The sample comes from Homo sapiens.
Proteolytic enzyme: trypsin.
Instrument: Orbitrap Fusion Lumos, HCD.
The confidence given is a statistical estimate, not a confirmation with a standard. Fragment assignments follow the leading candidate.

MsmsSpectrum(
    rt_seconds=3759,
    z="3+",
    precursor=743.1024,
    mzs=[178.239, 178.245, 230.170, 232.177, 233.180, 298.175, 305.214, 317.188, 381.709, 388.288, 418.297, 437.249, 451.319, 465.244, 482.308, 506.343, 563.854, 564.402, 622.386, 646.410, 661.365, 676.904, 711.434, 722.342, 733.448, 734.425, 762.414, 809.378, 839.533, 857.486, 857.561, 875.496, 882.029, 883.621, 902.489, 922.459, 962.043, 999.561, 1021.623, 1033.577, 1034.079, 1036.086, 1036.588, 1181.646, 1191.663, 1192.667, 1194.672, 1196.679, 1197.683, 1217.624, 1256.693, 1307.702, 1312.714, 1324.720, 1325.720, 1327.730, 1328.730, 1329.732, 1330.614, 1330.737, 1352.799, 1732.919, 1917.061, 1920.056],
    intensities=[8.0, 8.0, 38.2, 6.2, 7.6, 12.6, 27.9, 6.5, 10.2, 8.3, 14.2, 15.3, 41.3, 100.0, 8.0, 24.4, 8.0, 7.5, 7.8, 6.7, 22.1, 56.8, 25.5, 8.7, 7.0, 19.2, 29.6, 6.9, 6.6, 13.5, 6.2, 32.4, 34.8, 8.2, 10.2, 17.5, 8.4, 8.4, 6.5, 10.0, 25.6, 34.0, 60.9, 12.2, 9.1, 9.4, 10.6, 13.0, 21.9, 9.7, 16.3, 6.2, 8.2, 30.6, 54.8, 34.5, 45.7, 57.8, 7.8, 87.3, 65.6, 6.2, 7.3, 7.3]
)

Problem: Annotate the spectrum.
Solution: 465.24 is b1; 1352.80 is y6; 676.90 is y6^2; 451.32 is y1; 882.03 is y10^2; 875.50 is b5; 762.41 is b4; 305.21 is whole tag; 506.34 is y3^2; 661.37 is b3; 437.25 is a1; 857.49 is b5-H2O; 298.18 is internal-PVT; 902.49 is internal-PEDQK[TMTpro]; 883.62 is y2; 563.85 is y4^2; 733.45 is y7^2

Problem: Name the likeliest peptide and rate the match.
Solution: [TMTpro]-C[Carbamidomethyl]PVTIPEDQK[TMTpro]K[TMTpro] [firm]

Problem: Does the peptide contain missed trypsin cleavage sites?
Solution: No cut occurred after K10, so the count is 1.

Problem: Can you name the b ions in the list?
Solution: b1, b3, b4 and b5.

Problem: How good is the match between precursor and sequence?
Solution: Theory gives m/z 743.1027; the error is then -0.5 ppm.